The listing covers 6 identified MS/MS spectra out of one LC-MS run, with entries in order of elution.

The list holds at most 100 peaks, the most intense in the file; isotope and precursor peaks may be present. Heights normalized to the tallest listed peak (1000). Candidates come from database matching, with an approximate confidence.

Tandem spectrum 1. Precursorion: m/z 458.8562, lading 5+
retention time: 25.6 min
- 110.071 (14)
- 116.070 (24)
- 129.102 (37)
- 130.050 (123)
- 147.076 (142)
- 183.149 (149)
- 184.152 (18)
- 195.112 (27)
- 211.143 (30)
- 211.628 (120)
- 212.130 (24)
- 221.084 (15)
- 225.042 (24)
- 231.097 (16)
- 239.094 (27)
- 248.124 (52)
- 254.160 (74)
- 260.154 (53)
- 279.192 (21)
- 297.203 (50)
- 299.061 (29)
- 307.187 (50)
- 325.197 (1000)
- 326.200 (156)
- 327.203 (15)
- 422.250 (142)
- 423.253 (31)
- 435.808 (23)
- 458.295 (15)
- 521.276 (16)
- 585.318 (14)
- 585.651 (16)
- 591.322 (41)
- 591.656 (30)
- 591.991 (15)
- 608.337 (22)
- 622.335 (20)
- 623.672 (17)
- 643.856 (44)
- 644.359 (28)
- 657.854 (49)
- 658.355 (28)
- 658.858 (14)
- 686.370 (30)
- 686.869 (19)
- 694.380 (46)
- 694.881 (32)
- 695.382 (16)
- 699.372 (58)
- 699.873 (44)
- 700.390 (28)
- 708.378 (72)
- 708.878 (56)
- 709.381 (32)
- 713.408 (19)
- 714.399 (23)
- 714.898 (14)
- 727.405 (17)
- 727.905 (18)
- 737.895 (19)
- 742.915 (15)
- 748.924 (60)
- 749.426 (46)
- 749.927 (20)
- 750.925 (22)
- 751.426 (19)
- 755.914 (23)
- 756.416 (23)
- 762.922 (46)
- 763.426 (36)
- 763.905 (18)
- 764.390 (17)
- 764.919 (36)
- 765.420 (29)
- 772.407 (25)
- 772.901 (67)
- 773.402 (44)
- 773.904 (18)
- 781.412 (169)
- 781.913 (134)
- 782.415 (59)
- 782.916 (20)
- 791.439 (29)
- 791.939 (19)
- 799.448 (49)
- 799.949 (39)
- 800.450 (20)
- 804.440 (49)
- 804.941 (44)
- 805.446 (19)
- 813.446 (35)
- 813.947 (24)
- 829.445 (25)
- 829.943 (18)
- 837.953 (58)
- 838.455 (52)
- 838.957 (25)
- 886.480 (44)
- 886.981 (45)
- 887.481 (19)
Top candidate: RPAPPPISGGGYRARPAKAAATQ
Est. probability: 0.90
Could also be: -
Modified residues: none | Monoisotopic mass: 2289.2454 Da | Backbone bonds with an ion: 9 of 22 | Protein: Fibrinogen beta chain (FGB, P02675) | Residues: 60-82
Ion assignments:
130.050 y1-NH3
147.076 y1
183.149 internal PI-CO
184.152 internal PI-CO isotope
195.112 internal PP
211.143 internal PI
211.628 b4++
212.130 b4++ isotope
231.097 y2-NH3
248.124 y2
254.160 b2
260.154 b5++
297.203 a3
307.187 b3-H2O
325.197 b3
326.200 b3 isotope
327.203 b3 2nd isotope
422.250 b4
423.253 b4 isotope
521.276 y16+++
591.322 y18+++
591.656 y18+++ isotope
591.991 y18+++ 2nd isotope
623.672 y19+++
643.856 y12-NH3++
644.359 y12-NH3++ isotope
737.895 y15++
772.407 y16-H2O++
772.901 y16-NH3++
773.402 y16-NH3++ isotope
773.904 y16-NH3++ 2nd isotope
781.412 y16++
781.913 y16++ isotope
782.415 y16++ 2nd isotope
782.916 y16++ 3rd isotope
799.448 b8-NH3
800.450 b8-NH3 isotope
829.445 y17-NH3++
829.943 y17-NH3++ isotope
837.953 y17++
838.455 y17++ isotope
838.957 y17++ 2nd isotope
886.480 y18++
886.981 y18++ isotope
887.481 y18++ 2nd isotope

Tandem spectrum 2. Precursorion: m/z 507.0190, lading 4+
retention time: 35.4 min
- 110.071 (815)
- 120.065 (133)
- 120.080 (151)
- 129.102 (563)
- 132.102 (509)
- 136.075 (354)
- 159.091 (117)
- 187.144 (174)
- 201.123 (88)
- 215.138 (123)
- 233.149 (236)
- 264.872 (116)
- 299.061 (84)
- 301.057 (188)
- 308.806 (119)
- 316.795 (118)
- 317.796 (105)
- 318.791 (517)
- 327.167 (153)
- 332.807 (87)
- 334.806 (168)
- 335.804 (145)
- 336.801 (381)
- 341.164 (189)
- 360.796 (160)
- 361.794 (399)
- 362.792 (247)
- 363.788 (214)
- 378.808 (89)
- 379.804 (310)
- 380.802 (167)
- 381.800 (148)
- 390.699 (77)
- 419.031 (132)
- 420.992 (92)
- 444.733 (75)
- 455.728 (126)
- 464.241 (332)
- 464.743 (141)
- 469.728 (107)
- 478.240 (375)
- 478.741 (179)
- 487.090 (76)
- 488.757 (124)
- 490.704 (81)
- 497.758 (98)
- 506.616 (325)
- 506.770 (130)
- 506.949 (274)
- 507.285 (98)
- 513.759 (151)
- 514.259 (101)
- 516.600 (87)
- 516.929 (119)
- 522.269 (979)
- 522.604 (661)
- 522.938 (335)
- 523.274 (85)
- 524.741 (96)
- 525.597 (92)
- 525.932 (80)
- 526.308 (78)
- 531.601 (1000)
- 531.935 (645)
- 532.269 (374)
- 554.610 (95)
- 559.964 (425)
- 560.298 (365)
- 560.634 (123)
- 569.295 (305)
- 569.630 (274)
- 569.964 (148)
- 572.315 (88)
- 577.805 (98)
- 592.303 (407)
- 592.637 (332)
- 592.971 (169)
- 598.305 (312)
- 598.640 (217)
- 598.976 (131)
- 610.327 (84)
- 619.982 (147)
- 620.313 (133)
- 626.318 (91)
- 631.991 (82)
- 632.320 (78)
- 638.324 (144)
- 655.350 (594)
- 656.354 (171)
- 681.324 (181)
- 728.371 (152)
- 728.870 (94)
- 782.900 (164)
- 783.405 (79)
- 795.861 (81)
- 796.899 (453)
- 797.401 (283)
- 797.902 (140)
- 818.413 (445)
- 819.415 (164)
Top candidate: GGARLAEYHAKATEHLSTL
Est. probability: 0.99
Could also be: -
Modified residues: none | Monoisotopic mass: 2024.0439 Da | Backbone bonds with an ion: 11 of 18 | Protein: Apolipoprotein A-I (APOA1, P02647) | Residues: 209-227
Ion assignments:
110.071 immonium H
132.102 y1
136.075 immonium Y
215.138 y2-H2O
233.149 y2
469.728 b9-NH3++
478.240 b9++
478.741 b9++ isotope
513.759 b10++
514.259 b10++ isotope
526.308 b6
531.601 b15+++
531.935 b15+++ isotope
532.269 b15+++ 2nd isotope
569.295 b16+++
569.630 b16+++ isotope
569.964 b16+++ 2nd isotope
577.805 b11++
598.305 b17+++
598.640 b17+++ isotope
598.976 b17+++ 2nd isotope
631.991 b18+++
632.320 b18+++ isotope
638.324 b7-NH3
655.350 b7
656.354 b7 isotope
728.371 b14++
728.870 b14++ isotope
796.899 b15++
797.401 b15++ isotope
797.902 b15++ 2nd isotope
818.413 b8
819.415 b8 isotope

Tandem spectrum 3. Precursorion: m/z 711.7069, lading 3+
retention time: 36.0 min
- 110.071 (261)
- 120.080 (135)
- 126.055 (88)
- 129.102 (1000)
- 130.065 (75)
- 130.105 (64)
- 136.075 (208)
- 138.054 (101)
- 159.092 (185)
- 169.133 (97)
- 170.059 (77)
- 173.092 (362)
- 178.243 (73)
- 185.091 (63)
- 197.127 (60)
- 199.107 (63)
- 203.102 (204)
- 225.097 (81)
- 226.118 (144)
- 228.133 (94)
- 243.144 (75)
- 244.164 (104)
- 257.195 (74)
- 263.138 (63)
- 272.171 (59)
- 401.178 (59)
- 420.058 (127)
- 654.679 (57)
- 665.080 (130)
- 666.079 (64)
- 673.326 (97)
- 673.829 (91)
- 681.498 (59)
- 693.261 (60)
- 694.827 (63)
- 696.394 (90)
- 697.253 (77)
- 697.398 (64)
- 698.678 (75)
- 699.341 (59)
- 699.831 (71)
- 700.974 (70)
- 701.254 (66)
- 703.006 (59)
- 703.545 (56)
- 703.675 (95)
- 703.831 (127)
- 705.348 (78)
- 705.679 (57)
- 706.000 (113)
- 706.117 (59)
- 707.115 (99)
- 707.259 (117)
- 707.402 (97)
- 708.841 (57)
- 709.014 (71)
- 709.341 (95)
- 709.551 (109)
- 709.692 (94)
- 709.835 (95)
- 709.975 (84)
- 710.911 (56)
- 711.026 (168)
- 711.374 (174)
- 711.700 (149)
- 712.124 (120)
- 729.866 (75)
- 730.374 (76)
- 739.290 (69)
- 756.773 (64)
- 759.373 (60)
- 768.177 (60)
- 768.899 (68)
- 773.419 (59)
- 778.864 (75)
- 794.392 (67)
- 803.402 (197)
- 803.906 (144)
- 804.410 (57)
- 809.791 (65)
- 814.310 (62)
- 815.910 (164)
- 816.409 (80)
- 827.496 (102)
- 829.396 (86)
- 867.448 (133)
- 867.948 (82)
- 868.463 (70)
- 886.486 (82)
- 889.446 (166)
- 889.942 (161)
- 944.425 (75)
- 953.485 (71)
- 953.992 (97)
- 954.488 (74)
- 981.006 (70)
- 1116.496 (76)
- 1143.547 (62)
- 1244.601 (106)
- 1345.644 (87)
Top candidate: LNKFLTTAKDKNRWEDPG
Est. probability: 0.90
Could also be: -
Modified residues: none | Monoisotopic mass: 2132.1015 Da | Backbone bonds with an ion: 8 of 17 | Protein: Complement C3 (C3, P01024) | Residues: 1207-1224
Ion assignments:
120.080 immonium F
159.092 immonium W
173.092 y2
228.133 b2
243.144 b4-H2O++
699.831 y12-H2O++
708.841 y12++
709.341 y12++ isotope
759.373 y13++
815.910 y14++
816.409 y14++ isotope
889.446 y15++
889.942 y15++ isotope
953.485 y16++
953.992 y16++ isotope
954.488 y16++ 2nd isotope
981.006 b16++
1116.496 y9
1244.601 y10

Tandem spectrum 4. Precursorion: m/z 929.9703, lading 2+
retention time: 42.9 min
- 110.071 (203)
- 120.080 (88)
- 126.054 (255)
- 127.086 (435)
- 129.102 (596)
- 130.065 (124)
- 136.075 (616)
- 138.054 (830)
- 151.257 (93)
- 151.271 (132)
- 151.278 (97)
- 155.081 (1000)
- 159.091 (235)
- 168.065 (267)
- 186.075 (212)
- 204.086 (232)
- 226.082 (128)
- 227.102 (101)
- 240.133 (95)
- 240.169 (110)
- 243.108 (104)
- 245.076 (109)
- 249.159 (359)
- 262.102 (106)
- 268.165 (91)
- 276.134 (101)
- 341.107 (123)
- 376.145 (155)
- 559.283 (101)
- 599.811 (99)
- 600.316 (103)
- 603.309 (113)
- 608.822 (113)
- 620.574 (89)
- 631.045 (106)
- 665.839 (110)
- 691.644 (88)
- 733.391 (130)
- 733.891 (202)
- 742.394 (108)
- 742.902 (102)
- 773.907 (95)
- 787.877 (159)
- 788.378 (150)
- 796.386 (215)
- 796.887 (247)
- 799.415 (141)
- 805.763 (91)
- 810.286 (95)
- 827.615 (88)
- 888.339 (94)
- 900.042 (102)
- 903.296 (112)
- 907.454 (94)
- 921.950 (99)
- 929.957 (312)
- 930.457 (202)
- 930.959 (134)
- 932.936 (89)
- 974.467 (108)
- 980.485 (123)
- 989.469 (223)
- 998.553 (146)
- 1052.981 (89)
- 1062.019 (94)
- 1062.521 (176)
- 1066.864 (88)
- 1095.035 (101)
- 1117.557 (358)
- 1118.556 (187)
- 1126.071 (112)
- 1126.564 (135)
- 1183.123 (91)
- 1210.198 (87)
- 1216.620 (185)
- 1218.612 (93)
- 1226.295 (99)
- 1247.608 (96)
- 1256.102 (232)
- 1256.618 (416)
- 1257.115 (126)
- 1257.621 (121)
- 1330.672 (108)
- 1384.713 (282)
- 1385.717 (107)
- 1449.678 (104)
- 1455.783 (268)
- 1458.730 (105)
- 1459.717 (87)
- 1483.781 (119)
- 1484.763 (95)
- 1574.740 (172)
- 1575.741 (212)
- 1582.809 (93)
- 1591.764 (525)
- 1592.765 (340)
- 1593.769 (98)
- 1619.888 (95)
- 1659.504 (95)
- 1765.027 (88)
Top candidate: GPIPEFSRATAEKVNQD
Est. probability: 0.90
Could also be: -
Modified residues: none | Monoisotopic mass: 1857.9221 Da | Backbone bonds with an ion: 7 of 16 | Protein: Lambda-crystallin homolog (CRYL1, Q9Y2S2) | Residues: 267-283
Ion assignments:
120.080 immonium F
127.086 a2
155.081 b2
240.169 a3
245.076 y2-NH3
262.102 y2
268.165 b3
376.145 y3
603.309 y5
733.391 b14-H2O++
733.891 b14-NH3++
742.394 b14++
787.877 y14-NH3++
788.378 y14-NH3++ isotope
796.386 y14++
796.887 y14++ isotope
799.415 b15++
1218.612 y11
1256.618 b12
1257.621 b12 isotope
1384.713 b13
1385.717 b13 isotope
1455.783 a14
1483.781 b14
1574.740 y14-NH3
1575.741 y14-NH3 isotope
1591.764 y14
1592.765 y14 isotope
1593.769 y14 2nd isotope

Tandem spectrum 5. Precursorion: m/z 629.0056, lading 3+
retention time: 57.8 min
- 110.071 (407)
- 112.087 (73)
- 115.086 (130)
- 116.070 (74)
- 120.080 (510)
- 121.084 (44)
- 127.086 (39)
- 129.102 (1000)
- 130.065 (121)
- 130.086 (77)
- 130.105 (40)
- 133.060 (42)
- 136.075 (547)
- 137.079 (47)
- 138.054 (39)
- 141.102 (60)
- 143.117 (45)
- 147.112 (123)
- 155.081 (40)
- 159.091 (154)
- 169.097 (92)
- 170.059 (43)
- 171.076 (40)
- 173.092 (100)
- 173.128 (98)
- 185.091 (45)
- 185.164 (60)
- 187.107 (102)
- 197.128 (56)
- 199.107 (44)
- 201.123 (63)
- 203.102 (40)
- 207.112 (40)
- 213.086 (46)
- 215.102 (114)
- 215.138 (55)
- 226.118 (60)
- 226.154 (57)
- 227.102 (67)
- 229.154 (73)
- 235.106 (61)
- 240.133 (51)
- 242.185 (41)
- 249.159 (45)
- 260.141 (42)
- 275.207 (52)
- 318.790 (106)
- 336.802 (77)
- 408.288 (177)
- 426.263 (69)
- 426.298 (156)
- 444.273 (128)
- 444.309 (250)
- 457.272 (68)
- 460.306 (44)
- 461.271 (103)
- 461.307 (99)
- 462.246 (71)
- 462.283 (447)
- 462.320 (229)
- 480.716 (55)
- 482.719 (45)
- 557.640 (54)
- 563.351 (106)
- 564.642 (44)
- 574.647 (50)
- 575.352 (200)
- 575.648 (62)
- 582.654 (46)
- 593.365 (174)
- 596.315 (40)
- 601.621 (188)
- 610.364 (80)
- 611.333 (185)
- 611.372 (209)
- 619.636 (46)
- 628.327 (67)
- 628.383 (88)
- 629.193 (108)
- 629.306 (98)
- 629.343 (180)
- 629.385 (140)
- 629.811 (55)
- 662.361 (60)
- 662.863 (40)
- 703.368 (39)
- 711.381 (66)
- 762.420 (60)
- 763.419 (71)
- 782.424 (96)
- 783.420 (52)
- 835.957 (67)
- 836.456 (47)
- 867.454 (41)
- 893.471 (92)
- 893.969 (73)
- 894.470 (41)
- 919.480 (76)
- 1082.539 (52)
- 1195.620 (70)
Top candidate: VDFSLKLYHAFSAMKK
Est. probability: 0.99
Could also be: -
Modified residues: none | Monoisotopic mass: 1883.9968 Da | Backbone bonds with an ion: 11 of 15 | Protein: Plasma protease C1 inhibitor (SERPING1, P05155) | Residues: 147-162
Ion assignments:
110.071 immonium H
120.080 immonium F
121.084 immonium F isotope
129.102 y1-H2O
130.086 y1-NH3
130.105 y1-H2O isotope
136.075 immonium Y
137.079 immonium Y isotope
147.112 y1
187.107 a2
215.102 b2
275.207 y2
557.640 y14+++
662.361 y11++
662.863 y11++ isotope
711.381 y6
762.420 y13++
782.424 y7
783.420 y7 isotope
835.957 y14++
836.456 y14++ isotope
893.471 y15++
893.969 y15++ isotope
894.470 y15++ 2nd isotope
919.480 y8
1082.539 y9
1195.620 y10

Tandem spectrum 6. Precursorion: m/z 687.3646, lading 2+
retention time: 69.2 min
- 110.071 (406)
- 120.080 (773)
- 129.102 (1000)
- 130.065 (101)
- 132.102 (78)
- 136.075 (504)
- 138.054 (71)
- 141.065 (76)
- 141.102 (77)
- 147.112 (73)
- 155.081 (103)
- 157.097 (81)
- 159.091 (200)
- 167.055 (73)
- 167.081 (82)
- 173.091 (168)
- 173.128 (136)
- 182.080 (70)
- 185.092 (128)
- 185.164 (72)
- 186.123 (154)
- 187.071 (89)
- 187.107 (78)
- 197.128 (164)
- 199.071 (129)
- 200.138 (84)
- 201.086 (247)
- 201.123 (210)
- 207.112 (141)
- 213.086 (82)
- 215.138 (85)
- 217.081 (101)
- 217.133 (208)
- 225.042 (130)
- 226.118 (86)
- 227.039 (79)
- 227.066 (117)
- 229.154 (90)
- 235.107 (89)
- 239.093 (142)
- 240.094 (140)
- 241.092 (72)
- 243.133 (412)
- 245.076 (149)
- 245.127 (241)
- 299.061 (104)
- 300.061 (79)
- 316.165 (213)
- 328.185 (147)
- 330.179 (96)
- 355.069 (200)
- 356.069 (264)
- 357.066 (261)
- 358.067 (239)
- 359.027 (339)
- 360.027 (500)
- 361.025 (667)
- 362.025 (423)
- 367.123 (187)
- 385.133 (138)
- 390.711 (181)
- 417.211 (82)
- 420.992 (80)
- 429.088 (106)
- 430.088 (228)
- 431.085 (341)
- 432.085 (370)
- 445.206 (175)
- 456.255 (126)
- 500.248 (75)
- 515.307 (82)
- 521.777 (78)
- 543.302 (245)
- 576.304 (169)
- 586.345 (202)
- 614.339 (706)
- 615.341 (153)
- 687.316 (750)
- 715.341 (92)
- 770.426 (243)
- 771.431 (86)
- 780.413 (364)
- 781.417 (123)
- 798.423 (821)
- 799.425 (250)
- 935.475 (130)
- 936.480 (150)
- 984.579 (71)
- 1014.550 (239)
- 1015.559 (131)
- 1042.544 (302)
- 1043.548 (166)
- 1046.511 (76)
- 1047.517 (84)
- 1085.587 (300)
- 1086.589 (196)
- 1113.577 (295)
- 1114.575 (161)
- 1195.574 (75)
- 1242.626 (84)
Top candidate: RAPFAAPSPFAEL
Est. probability: 0.99
Could also be: -
Modified residues: none | Monoisotopic mass: 1372.7139 Da | Backbone bonds with an ion: 6 of 12 | Protein: Thymidine phosphorylase (TYMP, P19971) | Residues: 464-476
Ion assignments:
120.080 immonium F
132.102 y1
243.133 y2-H2O
316.165 internal APF
390.711 b8-H2O++
445.206 internal PFAE
500.248 internal PSPFA
515.307 a5
521.777 b10++
543.302 b5
576.304 y5
586.345 a6
614.339 b6
615.341 b6 isotope
770.426 a8
771.431 a8 isotope
780.413 b8-H2O
781.417 b8-H2O isotope
798.423 b8
799.425 b8 isotope
1014.550 a10
1015.559 a10 isotope
1042.544 b10
1043.548 b10 isotope
1085.587 a11
1086.589 a11 isotope
1113.577 b11
1114.575 b11 isotope
1242.626 b12

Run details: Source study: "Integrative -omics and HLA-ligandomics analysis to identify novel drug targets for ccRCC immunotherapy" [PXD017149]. The sample originates from Homo sapiens. Sample conditions: material: tumor tissue; clinical group: clear cell renal cell carcinoma; extract: HLA class II peptides (Tü39 and L243 immunoprecipitation). The workflow contained no protease digestion step. Acquisition details: instrument LTQ Orbitrap, fragmentation HCD.